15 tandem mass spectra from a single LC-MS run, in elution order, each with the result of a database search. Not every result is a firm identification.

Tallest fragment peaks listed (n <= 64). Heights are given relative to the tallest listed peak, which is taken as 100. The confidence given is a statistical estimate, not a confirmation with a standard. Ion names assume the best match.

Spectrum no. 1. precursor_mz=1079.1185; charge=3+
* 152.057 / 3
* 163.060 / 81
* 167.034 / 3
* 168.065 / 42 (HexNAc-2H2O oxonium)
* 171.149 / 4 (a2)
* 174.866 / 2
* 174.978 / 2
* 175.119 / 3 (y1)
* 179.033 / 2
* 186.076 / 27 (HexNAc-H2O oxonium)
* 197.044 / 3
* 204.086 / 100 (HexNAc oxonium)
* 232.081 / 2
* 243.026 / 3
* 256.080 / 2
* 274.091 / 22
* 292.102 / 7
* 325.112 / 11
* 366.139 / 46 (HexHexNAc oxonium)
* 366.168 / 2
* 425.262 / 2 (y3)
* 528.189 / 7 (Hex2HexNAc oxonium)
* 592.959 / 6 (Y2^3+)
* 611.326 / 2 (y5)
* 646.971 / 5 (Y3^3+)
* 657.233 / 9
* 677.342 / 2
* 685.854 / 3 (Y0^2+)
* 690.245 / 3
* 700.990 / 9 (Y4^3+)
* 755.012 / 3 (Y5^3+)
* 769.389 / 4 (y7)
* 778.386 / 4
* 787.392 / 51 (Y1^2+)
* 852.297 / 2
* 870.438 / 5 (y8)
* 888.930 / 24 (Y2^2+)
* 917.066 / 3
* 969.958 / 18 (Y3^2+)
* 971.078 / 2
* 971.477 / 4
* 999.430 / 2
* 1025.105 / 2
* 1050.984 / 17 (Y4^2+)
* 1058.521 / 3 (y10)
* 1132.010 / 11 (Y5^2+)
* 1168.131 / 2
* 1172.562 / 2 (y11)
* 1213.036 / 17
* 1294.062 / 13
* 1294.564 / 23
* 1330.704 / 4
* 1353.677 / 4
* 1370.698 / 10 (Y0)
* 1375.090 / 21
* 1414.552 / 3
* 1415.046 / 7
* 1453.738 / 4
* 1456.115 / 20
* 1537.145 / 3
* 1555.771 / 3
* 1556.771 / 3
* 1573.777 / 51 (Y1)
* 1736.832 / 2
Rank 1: VVNSTTGTGEHLR, glycosylated (about 1865 Da of glycan, composition uncertain)
Assignment confidence: 0.90
Observed mass: 3234.334 Da

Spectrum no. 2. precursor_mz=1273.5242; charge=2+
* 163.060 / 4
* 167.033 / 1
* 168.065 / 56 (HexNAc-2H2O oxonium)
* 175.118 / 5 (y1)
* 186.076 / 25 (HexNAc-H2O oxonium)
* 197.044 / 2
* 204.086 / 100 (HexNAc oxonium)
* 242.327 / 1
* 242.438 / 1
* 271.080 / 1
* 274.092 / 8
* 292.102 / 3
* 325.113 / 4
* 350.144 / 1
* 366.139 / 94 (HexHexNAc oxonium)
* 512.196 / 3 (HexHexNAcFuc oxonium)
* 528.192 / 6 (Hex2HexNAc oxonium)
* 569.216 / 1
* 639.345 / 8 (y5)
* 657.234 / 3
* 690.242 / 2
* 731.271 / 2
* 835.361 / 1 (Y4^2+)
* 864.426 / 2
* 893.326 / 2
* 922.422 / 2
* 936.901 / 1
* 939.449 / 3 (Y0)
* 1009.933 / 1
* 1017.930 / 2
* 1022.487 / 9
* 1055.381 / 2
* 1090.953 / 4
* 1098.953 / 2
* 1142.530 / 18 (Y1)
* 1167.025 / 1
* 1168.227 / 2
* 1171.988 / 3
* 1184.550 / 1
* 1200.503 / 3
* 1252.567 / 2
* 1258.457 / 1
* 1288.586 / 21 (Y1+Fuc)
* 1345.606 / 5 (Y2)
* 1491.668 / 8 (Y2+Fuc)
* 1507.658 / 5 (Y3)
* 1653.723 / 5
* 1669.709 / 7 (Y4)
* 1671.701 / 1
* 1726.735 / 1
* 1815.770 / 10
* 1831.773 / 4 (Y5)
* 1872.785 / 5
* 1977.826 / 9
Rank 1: ANDTSYIR carrying about 1607 Da of N-glycan of unsettled composition
Assignment confidence: 0.90
Observed mass: 2545.034 Da

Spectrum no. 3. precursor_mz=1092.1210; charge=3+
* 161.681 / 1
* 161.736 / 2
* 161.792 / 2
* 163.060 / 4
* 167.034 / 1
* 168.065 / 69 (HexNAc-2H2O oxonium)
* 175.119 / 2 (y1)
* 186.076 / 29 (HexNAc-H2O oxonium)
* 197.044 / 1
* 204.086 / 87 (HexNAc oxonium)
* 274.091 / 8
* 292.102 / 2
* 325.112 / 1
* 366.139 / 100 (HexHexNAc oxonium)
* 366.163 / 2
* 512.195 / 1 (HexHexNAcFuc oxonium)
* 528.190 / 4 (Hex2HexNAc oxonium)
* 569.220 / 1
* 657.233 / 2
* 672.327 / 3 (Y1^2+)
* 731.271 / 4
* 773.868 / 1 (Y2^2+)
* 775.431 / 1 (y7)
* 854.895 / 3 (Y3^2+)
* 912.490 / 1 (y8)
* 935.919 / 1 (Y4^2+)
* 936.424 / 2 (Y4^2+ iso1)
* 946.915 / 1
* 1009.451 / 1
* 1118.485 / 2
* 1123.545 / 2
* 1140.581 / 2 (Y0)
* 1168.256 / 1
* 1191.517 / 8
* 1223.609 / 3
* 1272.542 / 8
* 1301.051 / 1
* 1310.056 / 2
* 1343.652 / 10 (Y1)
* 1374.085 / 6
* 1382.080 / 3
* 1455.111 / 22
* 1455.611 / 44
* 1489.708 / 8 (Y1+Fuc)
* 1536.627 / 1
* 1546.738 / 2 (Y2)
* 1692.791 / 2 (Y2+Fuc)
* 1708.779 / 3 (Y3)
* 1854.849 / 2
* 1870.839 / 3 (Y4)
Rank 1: NNHTASILDR with an N-glycan of about 2134 Da, composition not settled
Assignment confidence: 0.90
Observed mass: 3273.341 Da

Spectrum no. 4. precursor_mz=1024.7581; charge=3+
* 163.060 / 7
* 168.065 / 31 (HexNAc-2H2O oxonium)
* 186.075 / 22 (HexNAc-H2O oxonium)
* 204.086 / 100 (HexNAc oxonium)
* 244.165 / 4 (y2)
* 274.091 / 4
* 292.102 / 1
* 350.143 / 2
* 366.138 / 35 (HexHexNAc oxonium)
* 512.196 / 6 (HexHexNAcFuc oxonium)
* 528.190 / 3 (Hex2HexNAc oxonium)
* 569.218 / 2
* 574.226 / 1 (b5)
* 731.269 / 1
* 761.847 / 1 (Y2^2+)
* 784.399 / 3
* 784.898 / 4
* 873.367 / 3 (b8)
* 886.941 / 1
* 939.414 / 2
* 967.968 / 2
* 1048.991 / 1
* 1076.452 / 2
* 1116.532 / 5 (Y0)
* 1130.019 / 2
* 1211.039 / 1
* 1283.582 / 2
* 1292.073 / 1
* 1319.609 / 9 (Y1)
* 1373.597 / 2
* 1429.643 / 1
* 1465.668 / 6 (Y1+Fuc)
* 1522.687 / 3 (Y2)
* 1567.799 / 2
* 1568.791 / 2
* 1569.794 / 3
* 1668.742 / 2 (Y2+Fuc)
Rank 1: NEC[+57.0215]GILADPK carrying about 1956 Da of N-glycan of unsettled composition
Assignment confidence: 0.90
Observed mass: 3071.252 Da

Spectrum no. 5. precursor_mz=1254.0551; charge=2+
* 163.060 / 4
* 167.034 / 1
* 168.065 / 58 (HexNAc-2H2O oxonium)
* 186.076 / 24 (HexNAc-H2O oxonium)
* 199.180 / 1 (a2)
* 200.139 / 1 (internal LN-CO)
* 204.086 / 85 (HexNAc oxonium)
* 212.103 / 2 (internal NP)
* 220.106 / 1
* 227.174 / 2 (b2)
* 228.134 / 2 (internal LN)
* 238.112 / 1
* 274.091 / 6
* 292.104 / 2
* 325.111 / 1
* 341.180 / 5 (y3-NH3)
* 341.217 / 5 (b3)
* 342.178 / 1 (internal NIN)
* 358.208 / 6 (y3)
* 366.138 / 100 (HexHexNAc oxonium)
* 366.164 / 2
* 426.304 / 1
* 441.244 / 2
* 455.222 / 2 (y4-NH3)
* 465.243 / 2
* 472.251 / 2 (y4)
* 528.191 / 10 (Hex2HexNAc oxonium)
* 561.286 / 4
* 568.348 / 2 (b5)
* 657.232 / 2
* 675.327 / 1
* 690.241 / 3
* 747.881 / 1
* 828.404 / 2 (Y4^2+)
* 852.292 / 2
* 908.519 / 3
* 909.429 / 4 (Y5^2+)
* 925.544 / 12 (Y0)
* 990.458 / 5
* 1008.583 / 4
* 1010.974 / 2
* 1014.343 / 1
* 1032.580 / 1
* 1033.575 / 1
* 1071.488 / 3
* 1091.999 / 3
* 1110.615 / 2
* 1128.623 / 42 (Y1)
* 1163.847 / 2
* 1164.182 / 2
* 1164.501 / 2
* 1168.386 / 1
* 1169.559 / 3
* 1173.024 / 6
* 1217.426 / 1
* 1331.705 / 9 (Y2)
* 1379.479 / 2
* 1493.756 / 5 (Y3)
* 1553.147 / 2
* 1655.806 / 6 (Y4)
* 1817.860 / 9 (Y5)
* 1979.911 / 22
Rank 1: LLNINPNK plus an N-glycan near 1582 Da; its composition is open
Assignment confidence: 0.90
Observed mass: 2506.096 Da

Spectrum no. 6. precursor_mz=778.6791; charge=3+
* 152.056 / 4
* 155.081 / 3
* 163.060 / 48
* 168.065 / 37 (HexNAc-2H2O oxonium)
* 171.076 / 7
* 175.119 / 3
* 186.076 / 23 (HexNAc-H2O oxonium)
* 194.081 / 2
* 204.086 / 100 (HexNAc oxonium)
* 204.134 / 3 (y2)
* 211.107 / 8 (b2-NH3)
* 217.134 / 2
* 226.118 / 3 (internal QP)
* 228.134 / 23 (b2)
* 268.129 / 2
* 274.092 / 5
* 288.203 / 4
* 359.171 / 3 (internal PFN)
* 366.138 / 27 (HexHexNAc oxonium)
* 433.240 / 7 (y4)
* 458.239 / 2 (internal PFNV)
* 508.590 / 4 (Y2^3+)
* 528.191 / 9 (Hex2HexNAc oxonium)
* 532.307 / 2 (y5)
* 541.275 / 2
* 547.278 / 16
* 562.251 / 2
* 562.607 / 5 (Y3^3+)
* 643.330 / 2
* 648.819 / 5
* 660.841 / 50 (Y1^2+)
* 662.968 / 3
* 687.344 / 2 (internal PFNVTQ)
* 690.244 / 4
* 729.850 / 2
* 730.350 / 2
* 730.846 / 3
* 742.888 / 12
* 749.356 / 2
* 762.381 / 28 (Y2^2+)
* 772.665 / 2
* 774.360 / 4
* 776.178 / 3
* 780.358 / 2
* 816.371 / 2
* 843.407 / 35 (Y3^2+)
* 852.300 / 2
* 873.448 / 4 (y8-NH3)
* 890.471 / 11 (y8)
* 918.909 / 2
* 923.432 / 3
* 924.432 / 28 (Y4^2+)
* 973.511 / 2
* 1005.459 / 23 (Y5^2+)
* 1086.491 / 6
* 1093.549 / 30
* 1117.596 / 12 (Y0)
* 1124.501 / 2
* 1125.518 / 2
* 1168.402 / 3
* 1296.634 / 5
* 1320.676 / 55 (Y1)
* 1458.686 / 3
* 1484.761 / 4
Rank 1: VQPFNVTQGK, glycosylated (about 1216 Da of glycan, composition uncertain)
Assignment confidence: 0.90
Observed mass: 2333.015 Da

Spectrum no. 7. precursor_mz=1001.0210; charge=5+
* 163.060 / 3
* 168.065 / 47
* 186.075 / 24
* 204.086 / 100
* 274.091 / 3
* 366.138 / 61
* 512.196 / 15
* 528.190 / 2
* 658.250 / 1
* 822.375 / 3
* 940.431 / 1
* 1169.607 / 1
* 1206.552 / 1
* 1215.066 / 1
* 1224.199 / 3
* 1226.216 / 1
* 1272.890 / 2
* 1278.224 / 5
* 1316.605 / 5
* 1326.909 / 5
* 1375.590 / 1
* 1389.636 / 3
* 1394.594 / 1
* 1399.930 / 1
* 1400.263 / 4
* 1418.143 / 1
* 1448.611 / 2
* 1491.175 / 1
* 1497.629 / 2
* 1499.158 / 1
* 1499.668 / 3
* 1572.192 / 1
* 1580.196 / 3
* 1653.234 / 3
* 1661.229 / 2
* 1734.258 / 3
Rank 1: unidentified
Observed mass: 5000.069 Da

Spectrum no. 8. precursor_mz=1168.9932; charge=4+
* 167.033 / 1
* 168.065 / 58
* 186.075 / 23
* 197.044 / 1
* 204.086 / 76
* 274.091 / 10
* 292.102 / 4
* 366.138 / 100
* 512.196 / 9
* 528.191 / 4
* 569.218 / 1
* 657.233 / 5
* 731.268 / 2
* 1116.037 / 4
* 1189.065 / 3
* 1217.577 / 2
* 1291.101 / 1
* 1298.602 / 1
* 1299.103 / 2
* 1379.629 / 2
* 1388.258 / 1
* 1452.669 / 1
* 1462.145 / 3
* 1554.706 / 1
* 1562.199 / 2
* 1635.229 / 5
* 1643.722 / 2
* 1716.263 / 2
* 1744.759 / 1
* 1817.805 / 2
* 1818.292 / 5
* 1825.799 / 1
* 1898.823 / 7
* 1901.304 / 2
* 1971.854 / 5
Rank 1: not identified
Observed mass: 4671.944 Da

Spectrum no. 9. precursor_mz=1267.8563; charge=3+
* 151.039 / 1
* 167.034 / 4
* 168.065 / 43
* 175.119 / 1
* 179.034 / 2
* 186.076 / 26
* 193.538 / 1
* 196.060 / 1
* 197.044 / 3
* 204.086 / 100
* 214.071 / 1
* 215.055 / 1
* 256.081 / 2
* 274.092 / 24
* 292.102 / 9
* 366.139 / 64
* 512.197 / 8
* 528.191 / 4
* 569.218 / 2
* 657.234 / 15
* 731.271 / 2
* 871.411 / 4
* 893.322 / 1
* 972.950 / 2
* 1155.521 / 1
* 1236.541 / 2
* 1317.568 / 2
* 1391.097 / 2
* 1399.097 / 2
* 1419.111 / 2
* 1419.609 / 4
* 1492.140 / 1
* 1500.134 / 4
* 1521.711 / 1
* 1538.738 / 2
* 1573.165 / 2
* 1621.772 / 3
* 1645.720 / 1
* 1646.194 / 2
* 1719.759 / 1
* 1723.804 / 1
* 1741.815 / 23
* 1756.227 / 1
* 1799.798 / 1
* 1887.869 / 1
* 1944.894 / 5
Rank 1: no reliable match
Observed mass: 3800.547 Da

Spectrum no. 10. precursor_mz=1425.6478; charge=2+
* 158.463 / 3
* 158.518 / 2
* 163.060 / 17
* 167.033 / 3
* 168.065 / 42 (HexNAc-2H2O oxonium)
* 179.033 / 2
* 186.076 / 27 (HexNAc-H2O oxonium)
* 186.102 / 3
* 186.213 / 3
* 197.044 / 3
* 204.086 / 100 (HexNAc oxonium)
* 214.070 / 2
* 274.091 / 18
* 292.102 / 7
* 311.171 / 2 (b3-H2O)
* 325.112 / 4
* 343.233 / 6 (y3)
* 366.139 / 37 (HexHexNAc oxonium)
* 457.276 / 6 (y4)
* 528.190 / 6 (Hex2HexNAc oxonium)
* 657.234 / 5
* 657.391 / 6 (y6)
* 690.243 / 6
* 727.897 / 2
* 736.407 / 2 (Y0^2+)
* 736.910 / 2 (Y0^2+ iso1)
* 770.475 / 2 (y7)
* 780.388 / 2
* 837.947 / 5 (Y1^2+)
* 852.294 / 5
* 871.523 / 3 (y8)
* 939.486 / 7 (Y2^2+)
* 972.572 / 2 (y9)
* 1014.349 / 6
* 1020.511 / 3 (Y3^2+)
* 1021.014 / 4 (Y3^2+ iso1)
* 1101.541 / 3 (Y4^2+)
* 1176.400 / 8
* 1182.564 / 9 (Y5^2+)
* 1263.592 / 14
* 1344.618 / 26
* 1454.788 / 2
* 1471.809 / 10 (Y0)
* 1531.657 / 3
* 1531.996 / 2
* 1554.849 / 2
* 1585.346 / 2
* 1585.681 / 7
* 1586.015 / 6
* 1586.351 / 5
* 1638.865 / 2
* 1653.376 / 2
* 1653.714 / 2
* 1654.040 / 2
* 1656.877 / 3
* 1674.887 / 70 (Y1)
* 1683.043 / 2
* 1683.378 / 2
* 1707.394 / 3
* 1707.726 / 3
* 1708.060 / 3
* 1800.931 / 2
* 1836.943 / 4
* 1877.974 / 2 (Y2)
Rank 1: LSQGNTTLSINPVK carrying about 1378 Da of N-glycan of unsettled composition
Assignment confidence: 0.90
Observed mass: 2849.281 Da

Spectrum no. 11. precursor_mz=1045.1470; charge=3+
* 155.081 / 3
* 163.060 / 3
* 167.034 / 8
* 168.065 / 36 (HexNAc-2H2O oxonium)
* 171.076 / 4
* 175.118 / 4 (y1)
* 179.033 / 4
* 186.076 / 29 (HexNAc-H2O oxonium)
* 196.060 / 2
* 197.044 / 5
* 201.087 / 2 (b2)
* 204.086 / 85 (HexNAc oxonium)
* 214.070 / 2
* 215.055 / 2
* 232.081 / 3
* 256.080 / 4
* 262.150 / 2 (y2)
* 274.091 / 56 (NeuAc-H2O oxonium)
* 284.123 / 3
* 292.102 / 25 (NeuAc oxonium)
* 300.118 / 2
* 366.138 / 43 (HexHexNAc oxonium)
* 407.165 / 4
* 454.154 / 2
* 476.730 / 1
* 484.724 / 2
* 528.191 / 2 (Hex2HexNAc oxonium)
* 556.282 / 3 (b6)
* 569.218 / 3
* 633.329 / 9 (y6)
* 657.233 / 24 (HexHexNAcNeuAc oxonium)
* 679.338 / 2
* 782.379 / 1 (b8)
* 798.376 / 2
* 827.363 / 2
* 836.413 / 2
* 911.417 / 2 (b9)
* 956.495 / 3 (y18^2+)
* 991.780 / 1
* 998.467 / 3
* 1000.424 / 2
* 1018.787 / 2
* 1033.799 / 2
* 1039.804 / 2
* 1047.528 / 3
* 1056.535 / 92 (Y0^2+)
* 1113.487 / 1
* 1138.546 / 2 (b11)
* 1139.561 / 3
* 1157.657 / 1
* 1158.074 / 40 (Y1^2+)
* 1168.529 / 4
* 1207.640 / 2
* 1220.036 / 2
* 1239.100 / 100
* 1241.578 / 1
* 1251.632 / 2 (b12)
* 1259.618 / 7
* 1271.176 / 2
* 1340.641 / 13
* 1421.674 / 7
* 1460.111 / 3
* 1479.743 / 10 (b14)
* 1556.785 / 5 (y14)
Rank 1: AEAGARPEENLILDAQATSR with O-linked sugar of composition HexNAc2Hex2NeuAc1 (+1021.360 Da); the site is not settled
Assignment confidence: 0.90
Observed mass: 3132.419 Da

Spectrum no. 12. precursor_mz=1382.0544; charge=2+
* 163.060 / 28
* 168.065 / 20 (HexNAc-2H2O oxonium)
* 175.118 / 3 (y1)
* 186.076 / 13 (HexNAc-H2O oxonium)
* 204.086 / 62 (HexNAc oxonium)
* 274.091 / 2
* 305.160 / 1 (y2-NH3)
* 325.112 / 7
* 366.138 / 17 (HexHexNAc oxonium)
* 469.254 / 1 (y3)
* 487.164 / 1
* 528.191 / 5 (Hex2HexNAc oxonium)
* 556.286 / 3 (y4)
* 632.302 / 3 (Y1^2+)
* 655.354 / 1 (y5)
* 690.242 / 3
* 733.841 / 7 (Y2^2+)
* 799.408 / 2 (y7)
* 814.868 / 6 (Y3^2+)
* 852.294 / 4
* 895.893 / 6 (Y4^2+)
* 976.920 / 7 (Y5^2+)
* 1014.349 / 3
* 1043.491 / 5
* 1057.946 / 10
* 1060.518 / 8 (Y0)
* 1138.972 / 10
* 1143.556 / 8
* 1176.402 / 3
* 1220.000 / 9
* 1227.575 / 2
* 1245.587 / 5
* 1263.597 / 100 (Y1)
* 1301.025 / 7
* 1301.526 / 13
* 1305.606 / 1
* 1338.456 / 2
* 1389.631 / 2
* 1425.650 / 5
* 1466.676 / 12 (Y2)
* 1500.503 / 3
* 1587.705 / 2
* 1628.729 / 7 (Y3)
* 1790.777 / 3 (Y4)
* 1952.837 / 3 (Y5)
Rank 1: FN[+1702.5813]GSVSFFR
Assignment confidence: 0.90
Formula: C114H175N15O63 | Intensity explained: 68% | Observed mass: 2762.094 Da

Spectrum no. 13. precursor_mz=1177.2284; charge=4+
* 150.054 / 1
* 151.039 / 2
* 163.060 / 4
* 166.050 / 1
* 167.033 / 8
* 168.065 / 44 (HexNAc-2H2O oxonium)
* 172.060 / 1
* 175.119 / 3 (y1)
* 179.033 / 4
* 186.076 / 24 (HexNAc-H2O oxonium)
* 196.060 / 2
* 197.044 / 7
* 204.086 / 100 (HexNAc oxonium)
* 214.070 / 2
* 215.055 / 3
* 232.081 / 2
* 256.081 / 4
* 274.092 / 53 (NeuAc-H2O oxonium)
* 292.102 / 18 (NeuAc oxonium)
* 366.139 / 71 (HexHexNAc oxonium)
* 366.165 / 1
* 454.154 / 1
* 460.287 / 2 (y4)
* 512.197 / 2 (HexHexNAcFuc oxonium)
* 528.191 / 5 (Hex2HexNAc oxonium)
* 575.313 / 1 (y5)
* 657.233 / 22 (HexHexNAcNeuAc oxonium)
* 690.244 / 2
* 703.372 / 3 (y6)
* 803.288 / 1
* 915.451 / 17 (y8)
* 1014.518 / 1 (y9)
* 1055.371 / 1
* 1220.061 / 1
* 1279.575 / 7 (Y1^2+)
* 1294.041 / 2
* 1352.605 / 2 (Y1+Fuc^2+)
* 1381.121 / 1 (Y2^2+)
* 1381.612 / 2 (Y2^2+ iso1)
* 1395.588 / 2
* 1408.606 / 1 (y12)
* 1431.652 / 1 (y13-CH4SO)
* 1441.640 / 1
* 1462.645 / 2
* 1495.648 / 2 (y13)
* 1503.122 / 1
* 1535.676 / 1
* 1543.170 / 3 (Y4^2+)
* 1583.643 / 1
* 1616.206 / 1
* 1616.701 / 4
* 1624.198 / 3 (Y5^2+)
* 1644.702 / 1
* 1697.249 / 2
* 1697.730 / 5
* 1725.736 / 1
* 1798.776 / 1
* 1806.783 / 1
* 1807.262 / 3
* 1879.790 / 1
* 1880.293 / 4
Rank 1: GLTFQQN[+2350.8304]ASSM[+15.9949]C[+57.0215]VPDQDTAIR
Assignment confidence: 0.90
Formula: C186H301N35O101S2 | Intensity explained: 82% | Observed mass: 4704.884 Da

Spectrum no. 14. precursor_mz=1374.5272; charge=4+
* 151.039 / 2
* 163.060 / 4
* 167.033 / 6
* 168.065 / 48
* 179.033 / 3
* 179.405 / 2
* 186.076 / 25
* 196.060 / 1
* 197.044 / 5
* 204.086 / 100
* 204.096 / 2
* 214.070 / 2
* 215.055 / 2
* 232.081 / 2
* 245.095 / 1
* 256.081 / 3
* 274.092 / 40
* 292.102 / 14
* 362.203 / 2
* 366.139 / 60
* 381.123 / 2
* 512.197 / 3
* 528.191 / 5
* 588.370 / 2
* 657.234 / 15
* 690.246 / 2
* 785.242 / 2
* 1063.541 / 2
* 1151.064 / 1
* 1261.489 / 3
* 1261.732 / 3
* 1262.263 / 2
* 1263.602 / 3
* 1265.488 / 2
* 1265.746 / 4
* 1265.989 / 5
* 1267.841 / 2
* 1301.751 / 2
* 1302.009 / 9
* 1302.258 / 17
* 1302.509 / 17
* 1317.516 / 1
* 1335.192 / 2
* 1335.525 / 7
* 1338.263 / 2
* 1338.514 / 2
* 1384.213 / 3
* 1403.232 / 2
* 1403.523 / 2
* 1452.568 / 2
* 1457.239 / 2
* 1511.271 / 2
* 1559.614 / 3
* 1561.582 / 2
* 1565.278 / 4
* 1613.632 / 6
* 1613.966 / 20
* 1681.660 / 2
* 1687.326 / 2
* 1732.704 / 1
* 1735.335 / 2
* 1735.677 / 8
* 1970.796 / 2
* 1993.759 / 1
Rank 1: unassigned
Observed mass: 5494.080 Da

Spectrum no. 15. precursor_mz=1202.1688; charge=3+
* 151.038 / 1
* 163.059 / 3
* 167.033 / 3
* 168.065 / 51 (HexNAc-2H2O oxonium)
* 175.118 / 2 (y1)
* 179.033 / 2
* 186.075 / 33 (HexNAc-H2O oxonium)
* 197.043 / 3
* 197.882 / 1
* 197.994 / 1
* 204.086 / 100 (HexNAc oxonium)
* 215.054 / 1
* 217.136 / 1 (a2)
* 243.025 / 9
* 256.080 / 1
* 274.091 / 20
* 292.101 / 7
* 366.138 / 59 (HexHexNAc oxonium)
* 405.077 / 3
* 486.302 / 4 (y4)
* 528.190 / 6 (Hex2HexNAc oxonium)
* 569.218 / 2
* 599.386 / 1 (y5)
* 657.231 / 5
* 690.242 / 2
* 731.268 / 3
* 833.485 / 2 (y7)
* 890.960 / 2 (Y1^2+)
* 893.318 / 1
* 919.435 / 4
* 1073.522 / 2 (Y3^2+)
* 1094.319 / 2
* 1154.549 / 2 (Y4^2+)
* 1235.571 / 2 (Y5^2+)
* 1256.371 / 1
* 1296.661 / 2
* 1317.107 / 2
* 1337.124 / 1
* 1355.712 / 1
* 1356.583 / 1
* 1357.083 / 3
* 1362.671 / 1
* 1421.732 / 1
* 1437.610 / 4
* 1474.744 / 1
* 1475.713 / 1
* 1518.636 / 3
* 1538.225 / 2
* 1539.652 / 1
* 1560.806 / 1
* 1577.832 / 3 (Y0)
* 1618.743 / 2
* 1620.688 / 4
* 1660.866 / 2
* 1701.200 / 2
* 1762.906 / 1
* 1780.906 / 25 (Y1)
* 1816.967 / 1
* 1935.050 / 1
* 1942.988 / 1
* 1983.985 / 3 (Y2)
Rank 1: MIENGSLSFLPTLR with an N-glycan of about 2027 Da, composition not settled
Assignment confidence: 0.90
Observed mass: 3603.485 Da

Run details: Enzymatic digestion was performed using trypsin. Fragmentation mode: HCD.